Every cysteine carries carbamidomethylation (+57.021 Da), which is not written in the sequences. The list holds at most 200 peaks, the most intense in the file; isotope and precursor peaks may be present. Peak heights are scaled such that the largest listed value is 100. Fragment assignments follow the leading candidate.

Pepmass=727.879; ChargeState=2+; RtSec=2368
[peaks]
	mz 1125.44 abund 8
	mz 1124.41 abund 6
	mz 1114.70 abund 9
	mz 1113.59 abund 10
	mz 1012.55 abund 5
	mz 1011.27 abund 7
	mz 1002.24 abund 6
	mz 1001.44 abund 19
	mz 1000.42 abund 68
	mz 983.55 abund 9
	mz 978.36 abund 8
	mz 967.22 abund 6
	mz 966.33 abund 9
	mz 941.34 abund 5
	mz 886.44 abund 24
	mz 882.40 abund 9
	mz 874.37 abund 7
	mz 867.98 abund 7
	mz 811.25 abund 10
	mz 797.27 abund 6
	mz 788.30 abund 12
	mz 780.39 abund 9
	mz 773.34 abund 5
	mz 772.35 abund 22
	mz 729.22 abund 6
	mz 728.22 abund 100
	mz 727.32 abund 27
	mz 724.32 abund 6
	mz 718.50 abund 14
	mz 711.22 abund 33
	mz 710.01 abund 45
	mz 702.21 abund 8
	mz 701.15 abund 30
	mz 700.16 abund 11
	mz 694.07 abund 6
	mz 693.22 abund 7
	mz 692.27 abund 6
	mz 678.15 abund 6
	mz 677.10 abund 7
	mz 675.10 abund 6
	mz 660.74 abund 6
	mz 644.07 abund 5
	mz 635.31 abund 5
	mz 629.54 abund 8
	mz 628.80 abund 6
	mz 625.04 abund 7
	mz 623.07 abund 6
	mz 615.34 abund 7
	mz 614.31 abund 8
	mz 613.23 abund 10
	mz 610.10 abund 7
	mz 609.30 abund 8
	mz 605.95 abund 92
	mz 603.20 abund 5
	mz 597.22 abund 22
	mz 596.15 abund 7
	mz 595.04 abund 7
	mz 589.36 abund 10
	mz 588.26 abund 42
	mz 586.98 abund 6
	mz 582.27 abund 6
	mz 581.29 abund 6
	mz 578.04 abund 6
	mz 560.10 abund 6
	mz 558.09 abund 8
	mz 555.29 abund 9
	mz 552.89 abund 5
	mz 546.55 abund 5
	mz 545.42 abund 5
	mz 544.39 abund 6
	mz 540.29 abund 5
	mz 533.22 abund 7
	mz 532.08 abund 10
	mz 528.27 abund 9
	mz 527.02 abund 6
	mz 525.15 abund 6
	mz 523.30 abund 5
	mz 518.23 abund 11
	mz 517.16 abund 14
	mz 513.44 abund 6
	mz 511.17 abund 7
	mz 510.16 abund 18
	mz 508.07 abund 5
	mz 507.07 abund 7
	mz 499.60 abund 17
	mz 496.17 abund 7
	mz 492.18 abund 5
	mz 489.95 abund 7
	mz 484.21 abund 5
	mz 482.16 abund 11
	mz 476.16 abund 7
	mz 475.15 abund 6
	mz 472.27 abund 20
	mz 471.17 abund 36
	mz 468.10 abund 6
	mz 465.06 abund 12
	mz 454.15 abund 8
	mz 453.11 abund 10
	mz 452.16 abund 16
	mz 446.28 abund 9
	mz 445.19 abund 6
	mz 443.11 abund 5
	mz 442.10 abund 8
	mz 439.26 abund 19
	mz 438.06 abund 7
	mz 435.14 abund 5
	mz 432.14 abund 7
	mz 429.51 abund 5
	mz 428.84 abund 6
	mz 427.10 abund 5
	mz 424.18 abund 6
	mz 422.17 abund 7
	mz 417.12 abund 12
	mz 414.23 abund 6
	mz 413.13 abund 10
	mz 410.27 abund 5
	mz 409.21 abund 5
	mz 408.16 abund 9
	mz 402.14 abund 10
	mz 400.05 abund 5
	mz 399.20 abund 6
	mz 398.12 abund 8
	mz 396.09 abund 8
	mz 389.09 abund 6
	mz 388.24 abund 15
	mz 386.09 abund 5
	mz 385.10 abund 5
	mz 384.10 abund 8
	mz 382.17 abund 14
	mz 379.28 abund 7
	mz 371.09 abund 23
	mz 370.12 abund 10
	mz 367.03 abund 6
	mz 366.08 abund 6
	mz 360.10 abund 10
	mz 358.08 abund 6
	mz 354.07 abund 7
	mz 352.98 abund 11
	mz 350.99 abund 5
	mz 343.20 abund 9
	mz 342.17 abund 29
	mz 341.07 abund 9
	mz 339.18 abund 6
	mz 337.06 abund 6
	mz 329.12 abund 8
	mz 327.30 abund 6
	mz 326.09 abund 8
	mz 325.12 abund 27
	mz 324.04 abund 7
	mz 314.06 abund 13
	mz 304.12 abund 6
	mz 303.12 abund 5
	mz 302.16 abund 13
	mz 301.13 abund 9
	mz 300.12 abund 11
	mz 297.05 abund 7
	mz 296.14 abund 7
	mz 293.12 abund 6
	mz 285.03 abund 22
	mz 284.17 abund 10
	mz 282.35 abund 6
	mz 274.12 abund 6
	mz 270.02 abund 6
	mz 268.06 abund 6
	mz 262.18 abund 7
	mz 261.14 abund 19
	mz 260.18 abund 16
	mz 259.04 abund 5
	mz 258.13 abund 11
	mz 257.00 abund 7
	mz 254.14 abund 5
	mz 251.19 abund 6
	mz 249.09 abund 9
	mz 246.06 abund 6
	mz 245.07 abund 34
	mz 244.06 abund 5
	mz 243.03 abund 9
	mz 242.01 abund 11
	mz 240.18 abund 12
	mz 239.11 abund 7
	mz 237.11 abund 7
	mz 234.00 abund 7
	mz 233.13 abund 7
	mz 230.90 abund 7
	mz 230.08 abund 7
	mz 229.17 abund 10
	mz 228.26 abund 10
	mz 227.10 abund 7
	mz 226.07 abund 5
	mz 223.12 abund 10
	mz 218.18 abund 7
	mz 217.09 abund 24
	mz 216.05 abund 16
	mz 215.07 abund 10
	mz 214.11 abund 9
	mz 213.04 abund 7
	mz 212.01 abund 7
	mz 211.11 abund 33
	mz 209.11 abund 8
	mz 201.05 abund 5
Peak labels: 260.18 [y2]; 388.24 [y3]; 517.16 [y4]; 588.26 [y5]; 701.15 [y6]; 772.35 [y7]; 886.44 [y8]; 1000.42 [y9]; 1113.59 [y10]; 605.95 [y11++]; 245.07 [b2]; 342.17 [b3]; 324.04 [b3-H2O]; 217.09 [a2]; 314.06 [a3]; 589.36 [y5 M+1]; 702.21 [y6 M+1]; 773.34 [y7 M+1]; 1001.44 [y9 M+1]
Candidates, best first:
- DEPINNALAEQLK 0.99
Modified residues: none
Molecular formula: C62H103N17O23
Matched intensity: 22%
Cleavages seen: 10 of 12
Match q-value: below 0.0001
Protein match: DNA topoisomerase 3 (topB, P96583)
Organism: Bacillus subtilis
Precursor neutral mass: 1453.743 Da

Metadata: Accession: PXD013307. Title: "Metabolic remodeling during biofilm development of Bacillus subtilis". Origin (species): Bacillus subtilis subsp. subtilis NCIB 3610 = ATCC 6051 = DSM 10. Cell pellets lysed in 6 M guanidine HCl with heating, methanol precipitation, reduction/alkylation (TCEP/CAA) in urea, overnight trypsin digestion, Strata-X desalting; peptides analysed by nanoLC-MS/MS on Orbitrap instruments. Sample conditions: strain: NCIB 3610; material: pellicle biofilm cells; time: 28 h. The proteins had been digested by trypsin. The experiment used HCD for fragmentation. Fragments were measured at unit resolution, so match them within 0.5 m/z.